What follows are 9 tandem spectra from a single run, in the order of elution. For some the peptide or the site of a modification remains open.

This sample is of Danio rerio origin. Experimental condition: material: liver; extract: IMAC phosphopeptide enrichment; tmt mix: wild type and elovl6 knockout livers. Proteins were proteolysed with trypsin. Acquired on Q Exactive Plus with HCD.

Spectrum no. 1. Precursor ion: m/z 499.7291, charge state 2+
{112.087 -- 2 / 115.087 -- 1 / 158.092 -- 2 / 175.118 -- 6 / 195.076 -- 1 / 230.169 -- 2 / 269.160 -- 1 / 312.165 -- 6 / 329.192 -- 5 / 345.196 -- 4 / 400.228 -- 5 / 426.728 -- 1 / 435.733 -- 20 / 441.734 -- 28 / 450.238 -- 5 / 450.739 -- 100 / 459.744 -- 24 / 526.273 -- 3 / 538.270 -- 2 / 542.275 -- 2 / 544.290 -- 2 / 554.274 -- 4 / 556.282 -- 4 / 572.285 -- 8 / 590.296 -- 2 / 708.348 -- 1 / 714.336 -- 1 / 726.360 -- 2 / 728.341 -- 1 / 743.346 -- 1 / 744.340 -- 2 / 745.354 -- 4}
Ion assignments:
175.12 → y1+
329.19 → y3+
400.23 → y4+
345.20 → b1+
158.09 → y1-NH3+
312.17 → y3-NH3+
556.28 → y6-H3PO4+
572.29 → b4-H3PO4+
726.36 → b6-H3PO4+
450.74 → p-H3PO4++
112.09 → imm. R-NH3
230.17 → whole tag
Likeliest peptide: (tmt)-DSS(ph)APGR
Match probability: 55%
Lower-ranked matches: (tmt)-DS(ph)SAPGR - 45%
Species: Danio rerio
Measured neutral mass: 997.444 Da

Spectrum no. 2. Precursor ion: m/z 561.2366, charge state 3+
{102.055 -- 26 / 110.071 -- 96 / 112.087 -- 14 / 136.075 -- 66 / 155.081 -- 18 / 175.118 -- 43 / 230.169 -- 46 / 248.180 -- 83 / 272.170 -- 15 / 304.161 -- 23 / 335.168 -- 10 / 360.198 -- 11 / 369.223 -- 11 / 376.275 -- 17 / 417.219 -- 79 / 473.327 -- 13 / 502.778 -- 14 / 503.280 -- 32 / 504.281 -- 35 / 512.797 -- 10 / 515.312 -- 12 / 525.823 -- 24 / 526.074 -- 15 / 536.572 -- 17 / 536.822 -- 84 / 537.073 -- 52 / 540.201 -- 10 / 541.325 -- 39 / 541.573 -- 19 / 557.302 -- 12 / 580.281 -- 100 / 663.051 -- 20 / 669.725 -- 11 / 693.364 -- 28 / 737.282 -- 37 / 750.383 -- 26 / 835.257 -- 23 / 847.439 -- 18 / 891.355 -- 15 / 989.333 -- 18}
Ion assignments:
175.12 → y1+
360.20 → y3+
417.22 → y4+
580.28 → y5+
693.36 → y6+
750.38 → y7+
847.44 → y8+
540.20 → b5+
835.26 → b7+
989.33 → b9+
737.28 → b7-H3PO4+
891.36 → b9-H3PO4+
102.06 → a1+
155.08 → int(PG)
110.07 → imm. H
112.09 → imm. R-NH3
136.08 → imm. Y
Likeliest peptide: (ac)-SESGHS(ph)QPGLYGQGR
Match probability: 85%
Lower-ranked matches: (ac)-SES(ph)GHSQPGLYGQGR - 5%
Elemental formula: C66H101N22O28P
Calculated monoisotopic mass: 1680.6893 Da
Matched intensity: 51%
Backbone bonds with an ion: 8 of 14
Species: Danio rerio
Measured neutral mass: 1680.688 Da

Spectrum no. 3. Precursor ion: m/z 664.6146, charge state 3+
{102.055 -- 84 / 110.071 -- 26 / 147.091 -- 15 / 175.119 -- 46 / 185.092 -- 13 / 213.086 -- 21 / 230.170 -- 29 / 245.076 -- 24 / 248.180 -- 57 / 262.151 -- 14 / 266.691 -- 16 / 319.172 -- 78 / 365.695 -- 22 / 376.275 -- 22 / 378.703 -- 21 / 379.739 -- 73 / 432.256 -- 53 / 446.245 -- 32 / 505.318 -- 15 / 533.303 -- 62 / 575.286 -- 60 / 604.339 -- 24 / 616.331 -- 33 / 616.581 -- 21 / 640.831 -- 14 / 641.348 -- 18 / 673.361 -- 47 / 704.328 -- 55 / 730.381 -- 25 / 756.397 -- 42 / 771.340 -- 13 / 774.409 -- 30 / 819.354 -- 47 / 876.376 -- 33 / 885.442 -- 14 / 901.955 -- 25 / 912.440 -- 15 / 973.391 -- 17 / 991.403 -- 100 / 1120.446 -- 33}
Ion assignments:
175.12 → y1+
262.15 → y2+
319.17 → y3+
432.26 → y4+
533.30 → y5+
604.34 → y6+
771.34 → y7+
446.25 → b2+
575.29 → b3+
704.33 → b4+
819.35 → b5+
876.38 → b6+
991.40 → b7+
1120.45 → b8+
673.36 → y7-H3PO4+
774.41 → y8-H3PO4+
973.39 → b7-H2O+
245.08 → int(ED)
102.06 → imm. E
230.17 → whole tag
Likeliest peptide: (tmt)-SEEEDGDETS(ph)ATLGSR
Match probability: 98%
Elemental formula: C72[13C]4H124N20[15N]O39P
Calculated monoisotopic mass: 1990.8207 Da
Matched intensity: 63%
Backbone bonds with an ion: 14 of 15
Species: Danio rerio
Measured neutral mass: 1990.822 Da

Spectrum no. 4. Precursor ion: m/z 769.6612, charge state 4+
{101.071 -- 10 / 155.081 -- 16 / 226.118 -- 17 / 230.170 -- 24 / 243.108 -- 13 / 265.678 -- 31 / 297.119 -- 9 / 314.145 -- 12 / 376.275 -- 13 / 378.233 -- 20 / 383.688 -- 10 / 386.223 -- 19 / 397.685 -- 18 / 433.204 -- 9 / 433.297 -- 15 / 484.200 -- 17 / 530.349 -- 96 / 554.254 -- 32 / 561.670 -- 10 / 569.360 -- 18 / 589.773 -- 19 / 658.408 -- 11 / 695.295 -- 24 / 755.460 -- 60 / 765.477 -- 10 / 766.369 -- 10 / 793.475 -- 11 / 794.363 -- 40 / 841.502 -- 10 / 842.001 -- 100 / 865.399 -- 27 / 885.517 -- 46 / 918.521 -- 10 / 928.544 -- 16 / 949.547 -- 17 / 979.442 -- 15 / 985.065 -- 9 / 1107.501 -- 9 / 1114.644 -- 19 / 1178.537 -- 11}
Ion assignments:
376.28 → y1+
433.30 → y2+
530.35 → y3+
265.68 → y3++
658.41 → y5+
755.46 → y6+
378.23 → y6++
918.52 → y7+
1114.64 → y9+
793.48 → y12++
842.00 → y13++
561.67 → y13+++
885.52 → y14++
949.55 → y15++
985.07 → y16++
484.20 → b2+
695.30 → b4+
794.36 → b5+
865.40 → b6+
979.44 → b7+
1107.50 → b8+
1178.54 → b9+
386.22 → b2-H3PO4+
766.37 → a5+
155.08 → int(PG)
226.12 → int(PGA)
243.11 → int(NQ)
314.15 → int(ANQ)
569.36 → int(PGGK(tmt))
765.48 → int(PGGK(tmt)PV)
101.07 → imm. Q
230.17 → whole tag
Likeliest peptide: (tmt)-SS(ph)PNVANQAQSPGGK(tmt)PVYPGAPGK(tmt)
Match probability: 75%
Lower-ranked matches: (tmt)-S(ph)SPNVANQAQSPGGK(tmt)PVYPGAPGK(tmt) - 25%
Species: Danio rerio
Measured neutral mass: 3074.616 Da

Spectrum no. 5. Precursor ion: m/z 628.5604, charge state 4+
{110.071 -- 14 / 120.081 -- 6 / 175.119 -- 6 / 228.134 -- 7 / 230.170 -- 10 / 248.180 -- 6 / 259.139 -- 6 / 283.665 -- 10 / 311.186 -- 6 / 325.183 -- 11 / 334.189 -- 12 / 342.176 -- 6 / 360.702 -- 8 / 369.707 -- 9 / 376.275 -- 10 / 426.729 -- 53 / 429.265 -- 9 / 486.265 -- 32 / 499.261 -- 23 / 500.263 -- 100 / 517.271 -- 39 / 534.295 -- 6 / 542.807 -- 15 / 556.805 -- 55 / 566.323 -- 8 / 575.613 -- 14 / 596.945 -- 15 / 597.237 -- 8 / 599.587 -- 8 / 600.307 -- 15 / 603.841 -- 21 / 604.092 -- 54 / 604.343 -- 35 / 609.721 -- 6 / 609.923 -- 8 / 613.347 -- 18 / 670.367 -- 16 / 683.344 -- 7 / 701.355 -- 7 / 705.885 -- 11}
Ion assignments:
175.12 → y1+
517.27 → y5+
259.14 → y5++
429.27 → b3+
566.32 → b4+
283.67 → b4++
334.19 → b5++
369.71 → b6++
426.73 → b7++
500.26 → b8++
556.81 → b9++
613.35 → b10++
670.37 → b11++
705.89 → b12++
499.26 → y5-H2O+
600.31 → y6-H3PO4+
701.36 → y7-H3PO4+
325.18 → b5-H2O++
360.70 → b6-H2O++
604.34 → b10-H2O++
228.13 → int(LN)
110.07 → imm. H
120.08 → imm. F
230.17 → whole tag
Likeliest peptide: (tmt)-GAAHTANFLLNASGGTTT(ph)PASSR
Match probability: 75%
Lower-ranked matches: (tmt)-GAAHTANFLLNASGGTTTPASS(ph)R - 10%; (tmt)-GAAHTANFLLNASGGTTTPAS(ph)SR - 10%
Species: Danio rerio
Measured neutral mass: 2510.212 Da

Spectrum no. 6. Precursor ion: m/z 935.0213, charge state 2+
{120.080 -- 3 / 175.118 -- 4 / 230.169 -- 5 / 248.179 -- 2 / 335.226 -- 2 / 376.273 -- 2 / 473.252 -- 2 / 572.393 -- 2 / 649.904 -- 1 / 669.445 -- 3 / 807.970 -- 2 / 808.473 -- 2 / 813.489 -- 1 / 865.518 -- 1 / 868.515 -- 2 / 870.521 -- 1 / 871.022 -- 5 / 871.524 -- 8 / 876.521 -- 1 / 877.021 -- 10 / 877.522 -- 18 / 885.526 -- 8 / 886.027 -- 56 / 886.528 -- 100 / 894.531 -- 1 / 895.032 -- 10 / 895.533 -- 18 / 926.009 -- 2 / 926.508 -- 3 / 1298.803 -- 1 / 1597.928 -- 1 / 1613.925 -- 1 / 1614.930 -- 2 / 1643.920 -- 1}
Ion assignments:
175.12 → y1+
813.49 → y7+
1298.80 → y9+
649.90 → y9++
473.25 → b3-H3PO4+
886.03 → p-H3PO4++
926.01 → p-H2O++
926.51 → p-NH3++
230.17 → whole tag
886.53 → p-H3PO4++ 13C
Likeliest peptide: (tmt)-S(ph)SSK(tmt)QGLQNLLR
Match probability: 40%
Lower-ranked matches: (tmt)-SSS(ph)K(tmt)QGLQNLLR - 30%; (tmt)-SS(ph)SK(tmt)QGLQNLLR - 20%
Species: Danio rerio
Measured neutral mass: 1868.028 Da

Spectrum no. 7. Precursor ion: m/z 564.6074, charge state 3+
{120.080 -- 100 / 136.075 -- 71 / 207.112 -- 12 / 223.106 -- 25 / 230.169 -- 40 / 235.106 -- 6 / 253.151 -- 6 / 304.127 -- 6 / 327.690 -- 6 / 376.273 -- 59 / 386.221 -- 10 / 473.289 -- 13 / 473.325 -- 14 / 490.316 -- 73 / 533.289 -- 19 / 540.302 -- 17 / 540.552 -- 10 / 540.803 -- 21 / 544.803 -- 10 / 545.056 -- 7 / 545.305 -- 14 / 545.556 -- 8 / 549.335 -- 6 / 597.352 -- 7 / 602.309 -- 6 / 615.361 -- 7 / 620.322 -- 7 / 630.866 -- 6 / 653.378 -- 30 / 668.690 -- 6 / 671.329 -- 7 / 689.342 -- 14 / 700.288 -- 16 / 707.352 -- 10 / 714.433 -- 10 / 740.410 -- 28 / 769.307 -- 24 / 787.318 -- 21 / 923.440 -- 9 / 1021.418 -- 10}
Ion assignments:
376.27 → y1+
490.32 → y2+
653.38 → y3+
740.41 → y4+
473.29 → y2-NH3+
386.22 → b2-H3PO4+
533.29 → b3-H3PO4+
620.32 → b4-H3PO4+
700.29 → b4-H2O+
707.35 → b5-H3PO4+
787.32 → b5-H2O+
1021.42 → b7-H2O+
207.11 → int(FS-CO)
235.11 → int(FS)
120.08 → imm. F
136.08 → imm. Y
230.17 → whole tag
Likeliest peptide: (tmt)-SS(ph)FSSFSYNK(tmt)
Match probability: 55%
Lower-ranked matches: (tmt)-S(ph)SFSSFSYNK(tmt) - 40%
Species: Danio rerio
Measured neutral mass: 1690.800 Da

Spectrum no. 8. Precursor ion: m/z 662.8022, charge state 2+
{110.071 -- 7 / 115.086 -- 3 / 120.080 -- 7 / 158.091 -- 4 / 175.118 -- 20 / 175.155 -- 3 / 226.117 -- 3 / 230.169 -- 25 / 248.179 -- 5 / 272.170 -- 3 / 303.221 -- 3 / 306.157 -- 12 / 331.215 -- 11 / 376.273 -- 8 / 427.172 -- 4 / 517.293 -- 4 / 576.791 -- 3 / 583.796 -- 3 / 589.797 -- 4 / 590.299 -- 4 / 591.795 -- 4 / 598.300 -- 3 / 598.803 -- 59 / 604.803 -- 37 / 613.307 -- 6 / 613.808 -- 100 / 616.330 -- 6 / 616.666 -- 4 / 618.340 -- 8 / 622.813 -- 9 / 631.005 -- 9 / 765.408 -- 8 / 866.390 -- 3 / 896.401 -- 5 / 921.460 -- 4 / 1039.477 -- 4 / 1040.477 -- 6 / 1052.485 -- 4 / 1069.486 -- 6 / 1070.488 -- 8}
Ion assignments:
175.12 → y1+
306.16 → y2+
331.22 → b1+
517.29 → b2+
618.34 → b3+
765.41 → b4+
158.09 → y1-NH3+
896.40 → y7-H3PO4+
921.46 → b6-H3PO4+
303.22 → a1+
613.81 → p-H3PO4++
120.08 → imm. F
230.17 → whole tag
Likeliest peptide: (tmt)-TWTFSS(ph)MR
Match probability: 85%
Lower-ranked matches: (tmt)-TWTFS(ph)SMR - 15%
Elemental formula: C53[13C]4H87N13[15N]O18PS
Calculated monoisotopic mass: 1323.5886 Da
Matched intensity: 49%
Backbone bonds with an ion: 6 of 7
Species: Danio rerio
Measured neutral mass: 1323.590 Da

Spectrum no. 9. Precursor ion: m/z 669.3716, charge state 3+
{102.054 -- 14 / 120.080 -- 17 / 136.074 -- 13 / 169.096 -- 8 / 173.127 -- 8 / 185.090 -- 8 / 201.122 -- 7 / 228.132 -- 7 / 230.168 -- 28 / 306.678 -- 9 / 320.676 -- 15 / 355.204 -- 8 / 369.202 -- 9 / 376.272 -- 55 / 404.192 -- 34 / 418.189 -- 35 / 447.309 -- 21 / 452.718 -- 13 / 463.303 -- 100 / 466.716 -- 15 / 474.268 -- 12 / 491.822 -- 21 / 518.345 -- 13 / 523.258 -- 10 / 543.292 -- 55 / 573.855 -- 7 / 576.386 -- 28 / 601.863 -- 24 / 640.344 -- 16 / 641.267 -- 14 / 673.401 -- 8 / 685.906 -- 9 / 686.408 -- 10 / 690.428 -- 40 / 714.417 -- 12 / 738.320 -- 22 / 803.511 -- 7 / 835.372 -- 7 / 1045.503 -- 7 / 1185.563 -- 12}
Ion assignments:
376.27 → y1+
463.30 → y2+
576.39 → y3+
690.43 → y4+
803.51 → y5+
641.27 → b3+
738.32 → b4+
835.37 → b5+
1045.50 → b7+
673.40 → y4-NH3+
543.29 → b3-H3PO4+
640.34 → b4-H3PO4+
1185.56 → b9-H2O+
173.13 → int(SL-CO)
201.12 → int(SL)
228.13 → int(LN)
102.05 → imm. E
230.17 → whole tag
Likeliest peptide: (tmt)-TET(ph)PPPLASLNISK(tmt)
Match probability: 75%
Lower-ranked matches: (tmt)-T(ph)ETPPPLASLNISK(tmt) - 25%
Species: Danio rerio
Measured neutral mass: 2005.093 Da